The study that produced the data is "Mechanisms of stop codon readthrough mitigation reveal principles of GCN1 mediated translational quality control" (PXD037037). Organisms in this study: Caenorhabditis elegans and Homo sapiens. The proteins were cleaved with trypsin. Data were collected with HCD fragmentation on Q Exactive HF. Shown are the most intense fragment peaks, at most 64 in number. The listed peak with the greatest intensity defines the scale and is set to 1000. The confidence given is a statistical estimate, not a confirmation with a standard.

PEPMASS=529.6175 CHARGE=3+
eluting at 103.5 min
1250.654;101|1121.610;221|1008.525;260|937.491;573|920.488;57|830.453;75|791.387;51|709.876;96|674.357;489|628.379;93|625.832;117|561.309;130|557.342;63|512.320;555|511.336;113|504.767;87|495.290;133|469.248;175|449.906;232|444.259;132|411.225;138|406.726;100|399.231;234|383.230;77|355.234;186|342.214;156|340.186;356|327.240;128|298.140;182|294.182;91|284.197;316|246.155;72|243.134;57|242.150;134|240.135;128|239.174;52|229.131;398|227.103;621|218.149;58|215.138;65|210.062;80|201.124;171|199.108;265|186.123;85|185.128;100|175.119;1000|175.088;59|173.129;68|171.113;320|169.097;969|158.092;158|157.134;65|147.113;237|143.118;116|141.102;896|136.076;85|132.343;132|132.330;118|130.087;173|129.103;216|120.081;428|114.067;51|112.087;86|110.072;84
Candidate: APAPELAPFRDQFK
Assignment confidence: almost certain
Competing matches: none found
Chemical formula: C74H111N19O20; Theoretical neutral mass: 1585.8253 Da; Precursor error: +3.4 ppm; Explained intensity: 48%; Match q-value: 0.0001; Measured neutral mass: 1585.831 Da
Peaks accounted for:
147.113 → y1
294.182 → y2
937.491 → y7
469.248 → y7(2+)
1008.525 → y8
504.767 → y8(2+)
1121.610 → y9
561.309 → y9(2+)
1250.654 → y10
625.832 → y10(2+)
674.357 → y11(2+)
449.906 → y11(3+)
709.876 → y12(2+)
169.097 → b2
240.135 → b3
129.103 → y1-18
130.087 → y1-17
141.102 → a2
298.140 → int APE
340.186 → int PEL
411.225 → int APEL
791.387 → int PFRDQF
112.087 → R-17 immonium
120.081 → F immonium